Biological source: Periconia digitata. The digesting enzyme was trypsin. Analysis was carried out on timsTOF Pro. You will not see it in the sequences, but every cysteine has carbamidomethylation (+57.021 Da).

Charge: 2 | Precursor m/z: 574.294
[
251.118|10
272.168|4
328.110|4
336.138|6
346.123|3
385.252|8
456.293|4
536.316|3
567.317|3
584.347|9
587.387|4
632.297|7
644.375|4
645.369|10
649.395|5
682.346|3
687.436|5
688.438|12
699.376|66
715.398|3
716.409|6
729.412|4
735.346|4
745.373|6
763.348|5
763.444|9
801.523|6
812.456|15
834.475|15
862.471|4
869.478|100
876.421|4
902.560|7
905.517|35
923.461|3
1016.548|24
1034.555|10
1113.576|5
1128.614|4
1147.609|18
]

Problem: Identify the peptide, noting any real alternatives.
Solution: MFGIDQAIPR 99%

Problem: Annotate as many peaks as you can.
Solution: 251.118 [a2] | 272.168 [y2] | 336.138 [b3] | 385.252 [y3] | 456.293 [y4] | 567.317 [y5-17] | 584.347 [y5] | 682.346 [y6-17] | 699.376 [y6] | 735.346 [a7] | 763.348 [b7] | 812.456 [y7] | 869.478 [y8] | 876.421 [b8] | 1016.548 [y9]

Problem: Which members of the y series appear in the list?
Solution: y2, y3, y4, y5, y6, y7, y8 and y9.

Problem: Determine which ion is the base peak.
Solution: m/z 869.478 is labelled y8, which refers to the last 8 residues (GIDQAIPR), charge 1+.

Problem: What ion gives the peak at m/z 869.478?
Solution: The peak at m/z 869.478 belongs to y8, i.e. the last 8 residues (GIDQAIPR), charge 1+.